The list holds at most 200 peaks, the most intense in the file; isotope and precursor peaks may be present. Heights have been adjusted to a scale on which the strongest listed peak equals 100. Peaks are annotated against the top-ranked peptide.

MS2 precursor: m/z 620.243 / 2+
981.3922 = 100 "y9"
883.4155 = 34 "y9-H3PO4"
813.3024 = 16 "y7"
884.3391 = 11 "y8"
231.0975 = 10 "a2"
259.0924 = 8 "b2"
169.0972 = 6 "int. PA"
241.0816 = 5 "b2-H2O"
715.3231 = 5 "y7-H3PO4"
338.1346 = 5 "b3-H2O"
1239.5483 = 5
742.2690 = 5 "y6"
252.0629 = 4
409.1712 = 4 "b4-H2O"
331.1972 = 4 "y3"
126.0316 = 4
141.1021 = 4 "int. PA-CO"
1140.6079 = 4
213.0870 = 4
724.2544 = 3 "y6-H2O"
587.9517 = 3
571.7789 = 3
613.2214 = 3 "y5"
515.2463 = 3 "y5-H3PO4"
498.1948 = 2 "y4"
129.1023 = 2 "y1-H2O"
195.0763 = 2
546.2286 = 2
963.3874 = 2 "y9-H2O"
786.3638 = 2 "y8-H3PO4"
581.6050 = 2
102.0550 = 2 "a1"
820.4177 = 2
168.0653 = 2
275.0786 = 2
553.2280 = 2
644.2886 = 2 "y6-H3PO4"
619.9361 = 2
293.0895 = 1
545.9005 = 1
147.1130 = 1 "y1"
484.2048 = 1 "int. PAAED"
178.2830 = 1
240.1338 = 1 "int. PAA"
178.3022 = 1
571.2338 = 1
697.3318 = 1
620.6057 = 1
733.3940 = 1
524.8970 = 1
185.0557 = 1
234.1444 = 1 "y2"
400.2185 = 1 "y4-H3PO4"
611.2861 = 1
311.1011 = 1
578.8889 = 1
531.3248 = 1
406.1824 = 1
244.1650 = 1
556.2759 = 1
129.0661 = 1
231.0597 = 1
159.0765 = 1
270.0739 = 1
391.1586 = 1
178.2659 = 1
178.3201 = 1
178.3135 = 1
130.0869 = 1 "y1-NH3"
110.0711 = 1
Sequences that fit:
#1 EEPAAEDS(ph)PSK, 99%
Mods: phosphorylation on S8 | Calculated mass: 1238.4704 Da | Matched intensity: 79% | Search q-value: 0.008 | From protein: Uncharacterized protein (A0A913X9C8) | Location: 50-60 | Taxon: Exaiptasia diaphana | Peptide ends: one end was not made by the enzyme | Residues whose order the peaks leave open: none

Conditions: Species of origin: Exaiptasia diaphana. Sample conditions: material: whole anemones; extract: TiO2 phosphopeptide enrichment after high pH fractionation. Enzyme: trypsin. Multiply charged fragments may be listed at their singly charged m/z, since the data were charge-deconvoluted.